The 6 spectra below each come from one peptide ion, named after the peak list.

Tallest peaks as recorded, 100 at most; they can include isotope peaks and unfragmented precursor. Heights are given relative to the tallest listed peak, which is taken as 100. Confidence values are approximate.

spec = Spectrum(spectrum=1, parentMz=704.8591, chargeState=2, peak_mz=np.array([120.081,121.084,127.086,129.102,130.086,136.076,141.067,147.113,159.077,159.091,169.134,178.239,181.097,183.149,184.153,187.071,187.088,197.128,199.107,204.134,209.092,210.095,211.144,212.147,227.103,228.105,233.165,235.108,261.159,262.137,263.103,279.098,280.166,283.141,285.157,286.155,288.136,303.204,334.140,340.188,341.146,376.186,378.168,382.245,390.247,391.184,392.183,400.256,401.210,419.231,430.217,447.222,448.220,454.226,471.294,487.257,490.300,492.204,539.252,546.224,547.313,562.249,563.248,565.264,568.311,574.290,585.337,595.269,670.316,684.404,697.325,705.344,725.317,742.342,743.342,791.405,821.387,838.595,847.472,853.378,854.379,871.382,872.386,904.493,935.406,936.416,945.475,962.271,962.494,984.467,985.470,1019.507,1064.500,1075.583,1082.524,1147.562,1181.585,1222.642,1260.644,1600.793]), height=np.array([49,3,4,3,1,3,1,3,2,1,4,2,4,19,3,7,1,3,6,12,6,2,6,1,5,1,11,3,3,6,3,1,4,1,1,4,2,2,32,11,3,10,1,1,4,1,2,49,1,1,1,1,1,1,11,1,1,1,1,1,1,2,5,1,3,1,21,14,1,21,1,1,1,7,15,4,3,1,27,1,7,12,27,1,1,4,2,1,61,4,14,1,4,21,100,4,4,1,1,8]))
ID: ADFLDYVNAPVGK
ID confidence: 0.99
Residues the ladder does not order: A1-D2
Marked peaks:
120.081	Imm-F
121.084	Imm-F isotope
129.102	y1-H2O+
130.086	y1-NH3+
136.076	Imm-Y
147.113	y1+
159.077	a2+
169.134	int. PV-CO
187.071	b2+
197.128	int. PV
204.134	y2+
233.165	int. FL-CO
235.108	int. DF-CO
261.159	int. FL
263.103	int. DF
279.098	int. DY
283.141	int. NAP
285.157	int. VNA
303.204	y3+
334.140	b3+
376.186	int. DFL
378.168	int. DYV
382.245	y4-H2O+
392.183	int. LDY
400.256	y4+
419.231	a4+
447.222	b4+
448.220	int. YVNA
471.294	y5+
539.252	int. FLDY
562.249	b5+
568.311	y6-NH3+
585.337	y6+
684.404	y7+
697.325	a6+
725.317	b6+
847.472	y8+
945.475	y9-NH3+
962.494	y9+
1075.583	y10+
1222.642	y11+

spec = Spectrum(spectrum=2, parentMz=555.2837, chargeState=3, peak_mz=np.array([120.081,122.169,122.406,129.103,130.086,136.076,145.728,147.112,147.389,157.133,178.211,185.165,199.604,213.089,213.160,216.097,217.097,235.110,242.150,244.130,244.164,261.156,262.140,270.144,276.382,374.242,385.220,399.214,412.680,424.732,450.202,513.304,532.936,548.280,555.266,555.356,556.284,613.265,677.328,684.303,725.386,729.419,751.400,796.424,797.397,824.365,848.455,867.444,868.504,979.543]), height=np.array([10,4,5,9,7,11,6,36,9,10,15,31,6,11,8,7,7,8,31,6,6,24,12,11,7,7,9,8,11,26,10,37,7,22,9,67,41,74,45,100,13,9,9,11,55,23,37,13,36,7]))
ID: VINEPTAAALAYGMDK
ID confidence: 0.99
Residues the ladder does not order: V1-I2, N3-A7, G13-M14
Marked peaks:
129.103	y1-H2O+
130.086	y1-NH3+
136.076	Imm-Y
147.112	y1+
185.165	a2+
213.160	b2+
235.110	int. AY
244.130	y2-H2O+
262.140	y2+
270.144	int. PTA
450.202	y4+
613.265	y5+
684.303	y6+
725.386	b7+
796.424	b8+
797.397	y7+

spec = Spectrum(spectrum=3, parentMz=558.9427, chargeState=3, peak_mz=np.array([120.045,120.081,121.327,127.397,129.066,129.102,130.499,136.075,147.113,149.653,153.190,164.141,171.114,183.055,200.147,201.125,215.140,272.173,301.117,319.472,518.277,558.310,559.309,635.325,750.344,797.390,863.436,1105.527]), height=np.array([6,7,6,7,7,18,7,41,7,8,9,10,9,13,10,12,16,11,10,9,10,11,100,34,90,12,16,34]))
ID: NDAVVAGGGAIDMEISR
ID confidence: 0.90
Species: Trichoplusia ni; Residues the ladder does not order: N1-A3, V4-A6, G7-A10, M13-R17
Marked peaks:
129.066	int. AG
171.114	int. AV
201.125	int. IS
301.117	b3+
635.325	y5+
750.344	y6+
863.436	y7+
1105.527	y11+

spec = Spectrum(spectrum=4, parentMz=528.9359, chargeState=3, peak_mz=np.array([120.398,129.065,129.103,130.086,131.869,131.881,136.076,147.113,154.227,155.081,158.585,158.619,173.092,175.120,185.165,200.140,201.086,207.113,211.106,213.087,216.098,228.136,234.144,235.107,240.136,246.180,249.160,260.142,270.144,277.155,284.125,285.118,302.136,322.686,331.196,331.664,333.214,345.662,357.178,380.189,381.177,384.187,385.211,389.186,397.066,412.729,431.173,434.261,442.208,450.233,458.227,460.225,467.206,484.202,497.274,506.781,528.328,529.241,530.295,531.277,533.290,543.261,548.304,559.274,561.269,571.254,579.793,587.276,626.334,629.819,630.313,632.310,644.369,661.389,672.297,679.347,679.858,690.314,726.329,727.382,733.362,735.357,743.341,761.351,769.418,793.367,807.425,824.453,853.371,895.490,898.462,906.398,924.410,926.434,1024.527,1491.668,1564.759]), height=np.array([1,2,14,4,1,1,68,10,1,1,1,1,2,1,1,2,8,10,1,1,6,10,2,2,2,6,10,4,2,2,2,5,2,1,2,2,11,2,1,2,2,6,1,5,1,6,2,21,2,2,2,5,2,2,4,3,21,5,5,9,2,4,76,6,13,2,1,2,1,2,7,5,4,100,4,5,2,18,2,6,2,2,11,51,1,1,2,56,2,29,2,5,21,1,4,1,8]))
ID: MKETAEAYLNTSVK
ID confidence: 0.98
Residues the ladder does not order: T4-A5
Marked peaks:
129.103	y1-H2O+
130.086	y1-NH3+
136.076	Imm-Y
147.113	y1+
155.081	int. TA-H2O
173.092	int. TA
200.140	int. LN-CO
201.086	int. AE
207.113	int. AY-CO
216.098	int. NT
228.136	int. LN
235.107	int. AY
246.180	y2+
249.160	int. YL-CO
260.142	b2+
277.155	int. YL
284.125	int. ETA-H2O
302.136	int. ETA
322.686	y6-NH3++
331.196	y6++
333.214	y3+
345.662	b6++
381.177	b7++
389.186	b3+
412.729	y7++
434.261	y4+
531.277	y5-NH3+
543.261	b5-H2O+
548.304	y5+
561.269	b5+
644.369	y6-NH3+
661.389	y6+
672.297	b6-H2O+
690.314	b6+
727.382	y13++
743.341	b7-H2O+
761.351	b7+
807.425	y7-NH3+
824.453	y7+
895.490	y8+
906.398	b8-H2O+
924.410	b8+
1024.527	y9+

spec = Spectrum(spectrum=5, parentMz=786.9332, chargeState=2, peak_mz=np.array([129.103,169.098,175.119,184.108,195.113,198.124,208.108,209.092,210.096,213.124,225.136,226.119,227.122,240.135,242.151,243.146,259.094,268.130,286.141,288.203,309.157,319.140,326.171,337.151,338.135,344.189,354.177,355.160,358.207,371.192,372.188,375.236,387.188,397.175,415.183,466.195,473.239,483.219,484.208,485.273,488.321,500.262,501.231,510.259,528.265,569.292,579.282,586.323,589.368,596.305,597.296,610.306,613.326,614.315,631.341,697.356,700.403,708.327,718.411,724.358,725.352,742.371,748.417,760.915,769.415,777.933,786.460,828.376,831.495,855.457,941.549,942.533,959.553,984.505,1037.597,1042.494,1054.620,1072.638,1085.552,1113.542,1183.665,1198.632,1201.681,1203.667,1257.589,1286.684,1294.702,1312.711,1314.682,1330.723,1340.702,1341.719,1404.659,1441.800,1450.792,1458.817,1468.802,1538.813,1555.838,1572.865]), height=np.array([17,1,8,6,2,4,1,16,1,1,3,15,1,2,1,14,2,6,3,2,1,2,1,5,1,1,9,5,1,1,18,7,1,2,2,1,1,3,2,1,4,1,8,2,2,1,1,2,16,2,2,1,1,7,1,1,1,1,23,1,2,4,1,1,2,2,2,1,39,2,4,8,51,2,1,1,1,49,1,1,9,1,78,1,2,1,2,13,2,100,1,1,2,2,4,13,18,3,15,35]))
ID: NKEELQLETLSIR
ID confidence: 0.99
Residues the ladder does not order: none
Marked peaks:
175.119	y1+
225.136	b2-H2O+
226.119	b2-NH3+
227.122	b2-NH3+ isotope
242.151	int. LQ
243.146	b2+
259.094	int. EE
288.203	y2+
354.177	b3-H2O+
355.160	b3-NH3+
358.207	y3-NH3+
371.192	int. ELQ
372.188	b3+
375.236	y3+
387.188	int. KEE
473.239	a4+
483.219	b4-H2O+
484.208	b4-NH3+
488.321	y4+
501.231	b4+
586.323	a5+
589.368	y5+
596.305	b5-H2O+
614.315	b5+
700.403	y6-H2O+
718.411	y6+
724.358	b6-H2O+
725.352	b6-NH3+
742.371	b6+
777.933	prec-H2O++
831.495	y7+
855.457	b7+
941.549	y8-H2O+
942.533	y8-NH3+
959.553	y8+
984.505	b8+
1054.620	y9-H2O+
1072.638	y9+
1085.552	b9+
1183.665	y10-H2O+
1198.632	b10+
1201.681	y10+
1312.711	y11-H2O+
1330.723	y11+
1441.800	y12-NH3+
1458.817	y12+
1572.865	prec+

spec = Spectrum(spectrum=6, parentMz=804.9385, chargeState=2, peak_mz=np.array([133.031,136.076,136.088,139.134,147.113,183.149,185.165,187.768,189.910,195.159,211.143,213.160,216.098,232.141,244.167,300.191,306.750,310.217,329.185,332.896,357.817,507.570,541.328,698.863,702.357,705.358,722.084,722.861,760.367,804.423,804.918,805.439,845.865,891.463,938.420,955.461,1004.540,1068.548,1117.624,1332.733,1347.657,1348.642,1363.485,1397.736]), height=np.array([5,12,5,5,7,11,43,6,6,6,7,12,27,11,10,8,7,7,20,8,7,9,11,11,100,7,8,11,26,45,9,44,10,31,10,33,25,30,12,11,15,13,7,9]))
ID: IVSQLLTLM[Oxidation]DGM[Oxidation]KK
ID confidence: 0.90
Residues the ladder does not order: I1-V2, Q4-L5, T7-K13
Marked peaks:
147.113	y1+
185.165	a2+
213.160	b2+
300.191	b3+
329.185	int. SQL
541.328	b5+
698.863	y12++
891.463	y8-CH4SO+
955.461	y8+
1004.540	y9-CH4SO+
1068.548	y9+
1117.624	y10-CH4SO+

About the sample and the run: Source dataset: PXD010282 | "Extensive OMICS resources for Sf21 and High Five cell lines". The study's record names Spodoptera frugiperda and Trichoplusia ni. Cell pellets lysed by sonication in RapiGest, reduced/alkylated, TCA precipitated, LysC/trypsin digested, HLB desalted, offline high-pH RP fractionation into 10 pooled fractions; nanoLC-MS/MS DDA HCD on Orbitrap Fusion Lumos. The sample was digested using trypsin. Fragments with a clear isotope pattern were recalculated as singly charged ions.